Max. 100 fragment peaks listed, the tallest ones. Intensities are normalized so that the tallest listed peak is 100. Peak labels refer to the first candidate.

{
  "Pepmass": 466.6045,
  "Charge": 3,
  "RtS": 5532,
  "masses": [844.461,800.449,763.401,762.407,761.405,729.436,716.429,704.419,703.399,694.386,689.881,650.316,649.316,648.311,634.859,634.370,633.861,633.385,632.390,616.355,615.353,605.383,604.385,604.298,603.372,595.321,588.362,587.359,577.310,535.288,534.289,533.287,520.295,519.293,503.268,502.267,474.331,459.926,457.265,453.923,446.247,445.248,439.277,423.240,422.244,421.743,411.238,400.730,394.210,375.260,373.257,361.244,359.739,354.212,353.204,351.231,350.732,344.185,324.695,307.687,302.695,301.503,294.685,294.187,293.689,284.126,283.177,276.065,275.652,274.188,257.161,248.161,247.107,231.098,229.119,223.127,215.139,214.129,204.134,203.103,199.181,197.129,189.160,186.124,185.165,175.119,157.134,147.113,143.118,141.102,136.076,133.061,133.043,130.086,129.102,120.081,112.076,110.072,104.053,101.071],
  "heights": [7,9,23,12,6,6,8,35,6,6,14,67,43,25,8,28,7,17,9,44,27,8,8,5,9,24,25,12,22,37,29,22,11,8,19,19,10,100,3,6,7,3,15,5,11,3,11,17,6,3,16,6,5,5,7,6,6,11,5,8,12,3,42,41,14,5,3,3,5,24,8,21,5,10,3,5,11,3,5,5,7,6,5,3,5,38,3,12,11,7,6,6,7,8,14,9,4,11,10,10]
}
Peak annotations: 704.419 y6, 595.321 b6, 577.310 b6-H2O, 248.161 y2, 129.102 y1-H2O, 147.113 y1, 411.238 b4, 474.331 y4, 603.372 y5, 519.293 b10²⁺, 130.086 y1-NH3, 394.210 b4-NH3, 361.244 y3, 694.386 b7, 354.212 b3, 283.177 b2
Putative peptide: K[Carbamidomethyl]PAGPSVTELITK 0.35

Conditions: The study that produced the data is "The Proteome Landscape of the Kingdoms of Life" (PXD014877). The sample: organism: Gallus gallus; fraction: high-pH fraction 7. enzyme=trypsin. Instrument: Q Exactive; fragmentation: HCD.